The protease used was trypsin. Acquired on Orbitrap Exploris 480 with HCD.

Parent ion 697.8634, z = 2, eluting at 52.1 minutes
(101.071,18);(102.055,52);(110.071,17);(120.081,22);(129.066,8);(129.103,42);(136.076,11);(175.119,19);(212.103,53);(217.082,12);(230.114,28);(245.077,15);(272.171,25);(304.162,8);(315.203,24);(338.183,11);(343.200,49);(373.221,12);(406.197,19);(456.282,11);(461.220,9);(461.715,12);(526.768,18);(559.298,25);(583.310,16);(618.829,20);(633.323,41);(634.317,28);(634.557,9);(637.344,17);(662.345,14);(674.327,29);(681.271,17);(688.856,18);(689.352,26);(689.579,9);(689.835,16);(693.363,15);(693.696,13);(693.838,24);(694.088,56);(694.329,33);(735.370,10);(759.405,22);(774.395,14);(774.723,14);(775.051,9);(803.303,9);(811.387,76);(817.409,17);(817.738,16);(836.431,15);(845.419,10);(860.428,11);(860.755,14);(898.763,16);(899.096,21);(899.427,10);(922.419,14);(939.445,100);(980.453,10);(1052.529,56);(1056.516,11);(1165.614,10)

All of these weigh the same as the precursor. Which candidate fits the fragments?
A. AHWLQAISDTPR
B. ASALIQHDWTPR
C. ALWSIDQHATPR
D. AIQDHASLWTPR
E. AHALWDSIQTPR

The answer is B, ASALIQHDWTPR.

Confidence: 99%
Fragment assignments: 175.119 [y1], 272.171 [y2], 373.221 [y3], 559.298 [y4], 674.327 [y5], 811.387 [y6], 406.197 [y6++], 939.445 [y7], 1052.529 [y8], 526.768 [y8++], 1165.614 [y9], 583.310 [y9++], 618.829 [y10++], 662.345 [y11++], 230.114 [b3], 343.200 [b4], 456.282 [b5], 836.431 [b8], 922.419 [y7-NH3], 461.220 [y7-H2O++], 461.715 [y7-NH3++], 212.103 [b3-H2O], 315.203 [a4], 688.856 [p-H2O++], 689.352 [p-NH3++], 101.071 [Q immonium], 110.071 [H immonium]